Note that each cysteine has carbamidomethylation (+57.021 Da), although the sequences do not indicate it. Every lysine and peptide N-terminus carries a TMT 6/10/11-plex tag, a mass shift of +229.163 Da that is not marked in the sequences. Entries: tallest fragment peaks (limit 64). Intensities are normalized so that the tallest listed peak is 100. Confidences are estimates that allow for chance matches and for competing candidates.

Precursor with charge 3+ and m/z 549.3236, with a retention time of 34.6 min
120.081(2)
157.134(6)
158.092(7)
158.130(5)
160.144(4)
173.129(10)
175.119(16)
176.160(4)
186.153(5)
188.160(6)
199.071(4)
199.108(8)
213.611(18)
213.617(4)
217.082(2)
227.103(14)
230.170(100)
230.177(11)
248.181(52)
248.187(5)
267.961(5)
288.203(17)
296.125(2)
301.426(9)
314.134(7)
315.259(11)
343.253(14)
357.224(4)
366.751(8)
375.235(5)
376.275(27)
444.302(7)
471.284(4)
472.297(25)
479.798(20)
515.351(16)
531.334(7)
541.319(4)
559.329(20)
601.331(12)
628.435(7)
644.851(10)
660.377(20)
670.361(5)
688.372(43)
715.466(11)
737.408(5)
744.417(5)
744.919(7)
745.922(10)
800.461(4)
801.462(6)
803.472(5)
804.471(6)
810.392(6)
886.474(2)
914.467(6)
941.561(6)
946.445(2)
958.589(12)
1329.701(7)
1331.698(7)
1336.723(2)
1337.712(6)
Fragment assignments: 230.17 [whole tag]; 688.37 [b4]; 376.28 [y1]; 472.30 [b2]; 559.33 [b3]; 660.38 [a4]; 479.80 [y6^2+]; 515.35 [y2-NH3]; 343.25 [b1]; 958.59 [y6]; 315.26 [a1]; 715.47 [y4-NH3]; 366.75 [y4^2+]; 314.13 [internal SEP]; 628.44 [y3-NH3]; 531.33 [a3]; 444.30 [a2]; 941.56 [y6-NH3]; 914.47 [b6]; 670.36 [b4-H2O]; 541.32 [b3-H2O]; 471.28 [y6-NH3^2+]; 357.22 [internal SIR]; 296.13 [internal SEP-H2O]; 886.47 [a6]
Likeliest peptide: LQ[+0.9840]SEPESIRK
Confidence in the match: 99%
Close rivals: none
Modified residues: deamidation on Q2
Chemical formula: C66[13C]8H126N16[15N]2O23
Theoretical neutral mass: 1644.9452 Da
Mass error: +2.3 ppm
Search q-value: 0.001
Protein: Clathrin light chain A (Clta, O08585)
Position in protein: 102-111
Measured neutral mass: 1644.949 Da
Order not fixed by the main ion series: P5-E6, S7-R9

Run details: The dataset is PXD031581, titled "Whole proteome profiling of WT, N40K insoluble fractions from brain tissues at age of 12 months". Biological source: Mus musculus. Experimental condition: run type: fraction series; material: hippocampus; time: 12 months of age; extract: RIPA-insoluble fraction (8 M urea, 2% SDS); tmt mix: wild type and N40K transgenic; fraction: 35. For digestion, trypsin was used. Fragment spectra were generated by HCD and measured on Q Exactive HF.